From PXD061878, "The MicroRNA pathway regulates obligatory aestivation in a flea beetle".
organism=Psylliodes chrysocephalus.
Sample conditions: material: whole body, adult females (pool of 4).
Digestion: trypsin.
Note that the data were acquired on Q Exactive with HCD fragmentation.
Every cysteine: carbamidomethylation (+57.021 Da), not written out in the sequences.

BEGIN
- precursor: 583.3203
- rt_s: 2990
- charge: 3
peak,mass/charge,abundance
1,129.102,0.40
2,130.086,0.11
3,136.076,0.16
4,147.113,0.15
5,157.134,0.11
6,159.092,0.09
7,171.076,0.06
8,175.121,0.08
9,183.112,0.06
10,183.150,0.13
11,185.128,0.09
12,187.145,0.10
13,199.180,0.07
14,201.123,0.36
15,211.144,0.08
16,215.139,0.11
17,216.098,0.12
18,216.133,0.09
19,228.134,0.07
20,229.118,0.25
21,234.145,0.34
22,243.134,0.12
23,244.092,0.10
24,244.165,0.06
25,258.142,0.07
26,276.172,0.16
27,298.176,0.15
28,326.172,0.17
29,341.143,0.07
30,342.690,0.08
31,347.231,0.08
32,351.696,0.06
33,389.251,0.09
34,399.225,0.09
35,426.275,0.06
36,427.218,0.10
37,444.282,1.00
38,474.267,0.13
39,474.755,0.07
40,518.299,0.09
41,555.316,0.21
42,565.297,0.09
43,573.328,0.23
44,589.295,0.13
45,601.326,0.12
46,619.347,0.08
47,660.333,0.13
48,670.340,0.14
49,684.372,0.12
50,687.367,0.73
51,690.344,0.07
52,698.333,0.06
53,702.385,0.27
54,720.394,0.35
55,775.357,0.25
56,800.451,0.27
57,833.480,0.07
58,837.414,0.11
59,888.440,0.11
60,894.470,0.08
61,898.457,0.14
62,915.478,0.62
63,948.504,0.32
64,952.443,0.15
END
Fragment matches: y4 (444.282) | y6 (687.367) | y8 (915.478) | y1-18 (129.102) | internal-LS (201.123) | b6 (720.394) | y2 (234.145) | b8 (948.504) | y7 (800.451) | b6-18 (702.385) | internal-ID (229.118) | y5 (573.328) | y5-18 (555.316) | b2 (276.172) | y1 (147.113) | internal-PLS (298.176) | y6-17 (670.340) | y8-17 (898.457) | internal-PL-28 (183.150) | internal-IE (243.134) | b5-18 (601.326) | internal-NE-28 (216.098) | internal-TI (215.139) | y1-17 (130.086) | internal-EPLS (427.218) | internal-TI-28 (187.145) | internal-NE (244.092) | y2-18 (216.133) | b4 (518.299) | b3 (389.251) | internal-PL (211.144) | b5 (619.347) | y3 (347.231) | b8^2 (474.755) | internal-LN (228.134) | b7 (833.480) | internal-NEP (341.143) | b6-18^2 (351.696) | y4-18 (426.275) | internal-LS-18 (183.112)
Top candidate: FKIETTIDLNEPLSK (prob. 0.99)
Formula: C79H130N18O26
Calculated monoisotopic mass: 1746.9404 Da
Intensity explained: 76%
Backbone bonds with an ion: 13 of 14
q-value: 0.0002
Protein: Serpin domain-containing protein (PSYICH_LOCUS9422, A0A9P0D215)
Species: Psylliodes chrysocephalus
Measured neutral mass: 1746.939 Da
Residues whose order the peaks leave open: F1-K2